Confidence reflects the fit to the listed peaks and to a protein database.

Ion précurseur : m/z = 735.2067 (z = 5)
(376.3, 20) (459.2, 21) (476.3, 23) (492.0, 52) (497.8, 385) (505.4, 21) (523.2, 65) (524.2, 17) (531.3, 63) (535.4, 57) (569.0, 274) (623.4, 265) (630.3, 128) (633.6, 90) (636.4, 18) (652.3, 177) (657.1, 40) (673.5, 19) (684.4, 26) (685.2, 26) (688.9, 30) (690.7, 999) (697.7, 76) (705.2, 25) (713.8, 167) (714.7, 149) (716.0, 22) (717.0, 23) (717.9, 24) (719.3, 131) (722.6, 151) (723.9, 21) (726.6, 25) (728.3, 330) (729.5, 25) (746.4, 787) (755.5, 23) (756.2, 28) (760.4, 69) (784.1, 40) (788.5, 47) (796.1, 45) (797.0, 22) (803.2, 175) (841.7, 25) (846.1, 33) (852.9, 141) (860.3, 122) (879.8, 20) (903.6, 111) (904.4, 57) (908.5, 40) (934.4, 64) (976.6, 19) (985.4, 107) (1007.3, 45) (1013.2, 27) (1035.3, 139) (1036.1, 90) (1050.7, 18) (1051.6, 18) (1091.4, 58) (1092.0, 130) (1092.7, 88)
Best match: (tmt)-LRNDK(tmt)FTVSAIYSDLPQQERDTIM(ox)K(tmt) - almost certain
Modifications: a TMT 6/10/11-plex tag on the N-terminus, a TMT 6/10/11-plex tag on K5, oxidation on M24 and a TMT 6/10/11-plex tag on K25
Formula: C153[13C]12H270N39[15N]3O49S
Theoretical neutral mass: 3670.9961 Da
Error: +0.3 ppm
Cleavages seen: 10 of 24
From protein: ATP-dependent RNA helicase eIF4A (TIF1, P10081)
Residues: 280-304
Organism: Saccharomyces cerevisiae
Measured neutral mass: 3670.997 Da
Order taken from the database: L1-D4, K5-I11, P16-Q17, Q18-T22
Matched peaks:
m/z 690.7: b14+++
m/z 746.4: y10++
m/z 728.3: b4
m/z 652.3: b13+++
m/z 803.2: b17+++
m/z 852.9: b11++
m/z 1035.3: b14++
m/z 719.3: y4-H2O
m/z 1092.0: b15++
m/z 860.3: y12++
m/z 903.6: y13++
m/z 985.4: y14++
m/z 633.6: y8++
m/z 523.2: y2
m/z 376.3: y1
m/z 636.4: y3
m/z 524.2: y2 13C

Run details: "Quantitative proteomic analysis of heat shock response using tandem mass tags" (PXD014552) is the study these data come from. Sampled organism(s): Saccharomyces cerevisiae. Recorded for this sample: run type: fraction series; method: TMT 2-plex, multinotch SPS-MS3, Orbitrap Fusion; fraction: super-fraction 1. MS2 resolution: low (0.5 m/z tolerance).